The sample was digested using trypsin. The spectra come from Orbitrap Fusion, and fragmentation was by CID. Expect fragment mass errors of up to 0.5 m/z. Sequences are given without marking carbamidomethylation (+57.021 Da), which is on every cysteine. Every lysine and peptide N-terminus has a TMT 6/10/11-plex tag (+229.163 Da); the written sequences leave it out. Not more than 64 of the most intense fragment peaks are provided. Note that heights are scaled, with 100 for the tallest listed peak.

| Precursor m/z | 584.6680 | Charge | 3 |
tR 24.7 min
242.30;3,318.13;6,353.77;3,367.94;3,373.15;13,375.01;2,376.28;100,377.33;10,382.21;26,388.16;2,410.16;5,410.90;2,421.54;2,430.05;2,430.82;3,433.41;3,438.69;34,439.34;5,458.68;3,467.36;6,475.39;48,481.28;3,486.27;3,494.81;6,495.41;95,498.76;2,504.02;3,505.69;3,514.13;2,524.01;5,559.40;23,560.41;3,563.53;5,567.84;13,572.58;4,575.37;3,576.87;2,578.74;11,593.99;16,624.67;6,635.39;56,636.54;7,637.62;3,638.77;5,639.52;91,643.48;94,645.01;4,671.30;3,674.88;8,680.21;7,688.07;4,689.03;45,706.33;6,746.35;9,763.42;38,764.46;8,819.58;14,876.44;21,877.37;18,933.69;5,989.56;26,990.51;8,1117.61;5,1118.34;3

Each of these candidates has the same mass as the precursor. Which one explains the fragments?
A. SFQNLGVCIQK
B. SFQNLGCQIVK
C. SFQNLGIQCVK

Option C, SFQNLGIQCVK.

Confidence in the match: confident, 99%
Labelled peaks: 376.28 (y1), 377.33 (y1 iso1), 382.21 (y4²⁺), 438.69 (y5²⁺ or b6²⁺), 467.36 (y6²⁺), 475.39 (y2), 495.41 (b7²⁺), 524.01 (y7²⁺), 559.40 (b8²⁺), 575.37 (b3-NH3), 578.74 (precursor-H2O³⁺), 635.39 (y3), 636.54 (y3 iso1), 639.52 (b9²⁺), 645.01 (y9²⁺), 689.03 (b10²⁺), 706.33 (b4), 746.35 (y4-NH3), 763.42 (y4), 764.46 (y4 iso1), 819.58 (b5), 876.44 (b6 or y5), 989.56 (b7), 990.51 (b7 iso1), 1117.61 (b8)